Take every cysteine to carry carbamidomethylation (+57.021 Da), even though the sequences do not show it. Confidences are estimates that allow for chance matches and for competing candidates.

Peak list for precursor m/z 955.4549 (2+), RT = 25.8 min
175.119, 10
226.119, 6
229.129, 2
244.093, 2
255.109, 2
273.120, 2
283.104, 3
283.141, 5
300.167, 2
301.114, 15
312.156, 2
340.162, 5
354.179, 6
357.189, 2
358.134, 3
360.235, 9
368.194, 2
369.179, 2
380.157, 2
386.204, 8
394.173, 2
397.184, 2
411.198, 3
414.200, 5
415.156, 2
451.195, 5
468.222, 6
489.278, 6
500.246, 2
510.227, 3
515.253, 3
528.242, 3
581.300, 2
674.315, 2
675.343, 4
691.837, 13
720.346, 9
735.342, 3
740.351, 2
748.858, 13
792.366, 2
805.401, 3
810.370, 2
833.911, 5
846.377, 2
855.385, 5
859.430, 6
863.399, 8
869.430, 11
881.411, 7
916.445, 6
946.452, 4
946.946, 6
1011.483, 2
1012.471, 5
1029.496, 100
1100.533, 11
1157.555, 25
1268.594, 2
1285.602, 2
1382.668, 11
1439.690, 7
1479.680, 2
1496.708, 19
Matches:
1. GDAGIGGPQGAP(ox)GPSGEEGKR [high, 90%]
PTMs: oxidation on P12
Elemental formula: C77H124N26O31
Mass error: +1.4 ppm
Matched intensity: 89%
Bond coverage: 16 of 20
Precursor neutral mass: 1908.895 Da
Order taken from the database: G1-D2, P14-S15, G16-E17, G19-K20
Explained peaks: 175.119 is y1+, 226.119 is internal PQ, 244.093 is b3+, 273.120 is a4+, 283.104 is b4-H2O+, 283.141 is internal GPQ, 301.114 is b4+, 340.162 is internal GGPQ, 354.179 is internal PQGA, 360.235 is y3+, 386.204 is a5+, 414.200 is b5+, 489.278 is y4+, 500.246 is a7+, 510.227 is b7-H2O+, 515.253 is y10++, 528.242 is b7+, 675.343 is y6+, 691.837 is y14++, 720.346 is y15++, 735.342 is b9-H2O+, 740.351 is y16-NH3++, 748.858 is y16++, 792.366 is b10-H2O+, 805.401 is y17++, 810.370 is b10+, 833.911 is y18++, 859.430 is y8+, 863.399 is b11-H2O+, 869.430 is y19++, 881.411 is b11+, 916.445 is y9+, 946.452 is parent-H2O++, 946.946 is parent-NH3++, 1011.483 is y10-H2O+, 1012.471 is y10-NH3+, 1029.496 is y10+, 1100.533 is y11+, 1157.555 is y12+, 1268.594 is y13-NH3+, 1285.602 is y13+, 1382.668 is y14+, 1439.690 is y15+, 1479.680 is y16-NH3+, 1496.708 is y16+

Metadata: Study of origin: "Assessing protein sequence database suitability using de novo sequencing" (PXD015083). The sample: organism: Leucoraja erinacea (little skate); material: ampullae of Lorenzini hydrogel; extract: tryptic digest, MCX solid phase extraction. The digesting enzyme was trypsin. Ions fragmented via HCD.